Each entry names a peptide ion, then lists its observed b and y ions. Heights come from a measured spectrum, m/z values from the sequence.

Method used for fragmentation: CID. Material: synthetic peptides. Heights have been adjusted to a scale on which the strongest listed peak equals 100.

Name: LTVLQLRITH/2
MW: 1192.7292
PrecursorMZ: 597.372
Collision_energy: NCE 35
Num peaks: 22
215.139 3 b2
257.124 10 y2
314.207 7 b3
370.208 9 y3
384.230 10 y6^2
412.771 8 b7^2
427.292 7 b4
440.772 27 y7^2
469.313 5 b8^2
490.306 55 y8^2
519.837 12 b9^2
526.310 42 y4
540.830 32 y9^2
555.350 11 b5
639.394 39 y5
668.434 7 b6
767.452 53 y6
824.535 19 b7
880.536 38 y7
937.619 29 b8
979.605 15 y8
1038.667 100 b9

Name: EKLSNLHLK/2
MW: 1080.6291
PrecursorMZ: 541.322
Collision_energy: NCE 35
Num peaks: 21
255.674 3 y4^2
258.145 7 b2
260.197 21 y2
312.695 9 y5^2
343.198 3 b6^2
371.229 24 b3
397.256 21 y3
411.727 9 b7^2
412.753 12 y7^2
458.261 3 b4
468.269 21 b8^2
476.801 45 y8^2
510.340 26 y4
572.304 3 b5
624.383 17 y5
685.388 7 b6
711.415 62 y6
822.447 19 b7
824.499 100 y7
935.531 36 b8
952.594 5 y8

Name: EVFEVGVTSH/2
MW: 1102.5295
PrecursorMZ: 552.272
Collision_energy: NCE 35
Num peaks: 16
229.118 7 b2
243.109 3 y2
300.161 1 y6^2
344.156 41 y3
376.187 12 b3
438.217 15 y8^2
443.225 10 y4
487.751 38 y9^2
500.246 100 y5
505.229 7 b4
599.315 40 y6
604.298 13 b5
661.319 3 b6
728.357 14 y7
760.388 6 b7
875.426 27 y8

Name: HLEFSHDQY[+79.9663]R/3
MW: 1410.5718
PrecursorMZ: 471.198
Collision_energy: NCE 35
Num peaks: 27
175.119 13 y1
209.578 1 y2^2
251.150 38 b2
264.134 1 b4^2
273.607 3 y3^2
307.650 5 b5^2
331.121 25 y4^2
376.180 22 b6^2
380.193 11 b3
399.650 51 y5^2
418.149 19 y2
433.693 47 b7^2
443.166 55 y6^2
497.723 10 b8^2
516.700 17 y7^2
527.261 7 b4
546.207 27 y3
581.222 36 y8^2
614.293 23 b5
619.237 12 b9^2
637.764 100 y9^2
661.234 56 y4
751.352 1 b6
798.293 15 y5
866.379 1 b7
885.325 3 y6
1032.393 1 y7

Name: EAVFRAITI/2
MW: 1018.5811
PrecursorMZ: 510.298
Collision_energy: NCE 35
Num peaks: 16
201.087 6 b2
233.150 100 y2
300.155 4 b3
346.234 4 y3
394.227 1 b7^2
410.258 8 y7^2
417.271 15 y4
444.751 43 b8^2
447.224 1 b4
573.372 9 y5
603.325 9 b5
674.362 3 b6
720.440 20 y6
787.446 49 b7
819.509 8 y7
888.494 27 b8